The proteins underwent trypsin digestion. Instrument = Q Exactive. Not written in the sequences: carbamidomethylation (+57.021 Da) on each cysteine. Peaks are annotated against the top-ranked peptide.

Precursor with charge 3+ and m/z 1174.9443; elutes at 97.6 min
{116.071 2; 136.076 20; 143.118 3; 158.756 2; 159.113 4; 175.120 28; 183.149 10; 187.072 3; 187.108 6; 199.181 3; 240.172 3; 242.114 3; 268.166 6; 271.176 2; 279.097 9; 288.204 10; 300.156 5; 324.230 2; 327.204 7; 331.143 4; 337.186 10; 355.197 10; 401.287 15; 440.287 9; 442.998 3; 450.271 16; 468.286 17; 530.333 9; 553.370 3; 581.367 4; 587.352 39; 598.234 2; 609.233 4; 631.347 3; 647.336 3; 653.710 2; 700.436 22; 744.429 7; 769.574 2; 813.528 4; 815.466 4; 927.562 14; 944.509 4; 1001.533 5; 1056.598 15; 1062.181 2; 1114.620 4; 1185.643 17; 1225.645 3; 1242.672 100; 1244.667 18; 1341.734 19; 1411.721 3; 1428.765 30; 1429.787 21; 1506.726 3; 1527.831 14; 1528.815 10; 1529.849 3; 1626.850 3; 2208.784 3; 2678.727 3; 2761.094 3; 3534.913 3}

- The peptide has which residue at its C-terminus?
  It is arginine (R).

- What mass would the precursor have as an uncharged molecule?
  3521.811 Da; that is (m/z − 1.00728) times 3.

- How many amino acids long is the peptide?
  33 amino acid residues.

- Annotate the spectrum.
  - 175.120: y1 +R
- 288.204: y2 +I
- 401.287: y3 +I
- 530.333: y4 +E
- 587.352: y5 +G
- 700.436: y6 +I
- 813.528: y7 +L
- 927.562: y8 +N
- 1056.598: y9 +E
- 1185.643: y10 +E
- 1242.672: y11 +G
- 1341.734: y12 +V
- 1428.765: y13 +S
- 1527.831: y14 +V
- 355.197: b4
- 468.286: b5 +I
- 581.367: b6 +L
- 744.429: b7 +Y
- 815.466: b8 +A
- 944.509: b9 +E
- 1001.533: b10 +G
- 1114.620: b11 +L
- 271.176: y2-NH3
- 1225.645: y11-NH3
- 337.186: b4-H2O
- 450.271: b5-H2O
- 327.204: a4
- 440.287: a5
- 553.370: a6
- 159.113: VS-CO internal
- 187.072: EG internal
- 187.108: VS internal
- 242.114: SGP internal
- 268.166: GPI internal
- 279.097: YD internal
- 300.156: EGL internal
- 324.230: PIL internal
- 331.143: CGL internal
- 136.076: imm(Y)

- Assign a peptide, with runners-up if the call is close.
  ISGPILYAEGLSSCGLYDVVSVGEENLIGEIIR [0.99]

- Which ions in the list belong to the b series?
  b4, b5, b6, b7, b8, b9, b10 and b11.